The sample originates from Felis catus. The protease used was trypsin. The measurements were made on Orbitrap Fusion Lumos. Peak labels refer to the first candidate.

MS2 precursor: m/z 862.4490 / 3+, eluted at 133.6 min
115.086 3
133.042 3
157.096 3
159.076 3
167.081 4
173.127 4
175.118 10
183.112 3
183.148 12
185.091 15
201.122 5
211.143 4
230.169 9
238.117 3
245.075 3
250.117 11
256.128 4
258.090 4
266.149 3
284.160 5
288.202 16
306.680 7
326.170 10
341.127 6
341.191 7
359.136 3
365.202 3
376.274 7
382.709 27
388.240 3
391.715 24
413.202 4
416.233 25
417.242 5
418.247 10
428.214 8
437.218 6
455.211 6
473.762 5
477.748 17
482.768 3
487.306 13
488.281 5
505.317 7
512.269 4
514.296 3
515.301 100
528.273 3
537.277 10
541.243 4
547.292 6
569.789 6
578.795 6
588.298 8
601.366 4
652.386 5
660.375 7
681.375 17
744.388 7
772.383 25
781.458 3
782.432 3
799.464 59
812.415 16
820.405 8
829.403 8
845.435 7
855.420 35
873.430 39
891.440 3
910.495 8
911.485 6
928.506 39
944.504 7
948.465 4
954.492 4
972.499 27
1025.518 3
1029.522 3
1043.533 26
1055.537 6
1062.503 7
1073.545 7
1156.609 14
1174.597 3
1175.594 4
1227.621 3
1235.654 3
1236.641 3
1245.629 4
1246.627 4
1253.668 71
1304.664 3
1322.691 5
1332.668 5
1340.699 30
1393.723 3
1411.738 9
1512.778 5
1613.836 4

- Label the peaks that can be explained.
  [(133.042, "Imm-C(cam)"), (157.096, "SP-CO internal"), (159.076, "AS internal"), (167.081, "SP-H2O internal"), (173.127, "TV-CO internal"), (175.118, "y1"), (183.112, "TV-H2O internal"), (183.148, "PL-CO internal"), (185.091, "SP internal"), (201.122, "TV internal"), (211.143, "PL internal"), (230.169, "intact tag"), (238.117, "ASP-H2O internal"), (245.075, "DE internal"), (256.128, "ASP internal"), (258.090, "PC(cam) internal"), (288.202, "y2"), (326.170, "EVP internal"), (341.127, "PC(cam)T-H2O internal"), (359.136, "PC(cam)T internal"), (388.240, "a2"), (413.202, "SPLD internal"), (416.233, "b2"), (417.242, "y3"), (455.211, "PLDE internal"), (487.306, "a3"), (488.281, "y4"), (512.269, "PTLAE internal"), (515.301, "b3"), (601.366, "y5"), (744.388, "a5"), (772.383, "b5"), (781.458, "y7-H2O"), (782.432, "y7-NH3"), (799.464, "y7"), (845.435, "a6"), (855.420, "b6-H2O"), (873.430, "b6"), (910.495, "y8-H2O"), (911.485, "y8-NH3"), (928.506, "y8"), (944.504, "a7"), (954.492, "b7-H2O"), (972.499, "b7"), (1025.518, "y9-H2O"), (1043.533, "y9"), (1055.537, "b8-H2O"), (1073.545, "b8"), (1156.609, "y10"), (1174.597, "b9"), (1175.594, "b9 isotope"), (1227.621, "b10-H2O"), (1235.654, "y11-H2O"), (1236.641, "y11-NH3"), (1245.629, "b10"), (1246.627, "b10 isotope"), (1253.668, "y11"), (1304.664, "a11"), (1322.691, "y12-H2O"), (1332.668, "b11"), (1340.699, "y12"), (1393.723, "y13-H2O"), (1411.738, "y13"), (1512.778, "y14"), (1613.836, "y15")]

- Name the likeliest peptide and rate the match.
  (tmt)-GEVPC(cam)TVTTASPLDEPTLAELR 99%

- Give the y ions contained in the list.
  y1, y2, y3, y4, y5, y7, y8, y9, y10, y11, y12, y13, y14 and y15.

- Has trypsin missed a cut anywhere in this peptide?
  There are none.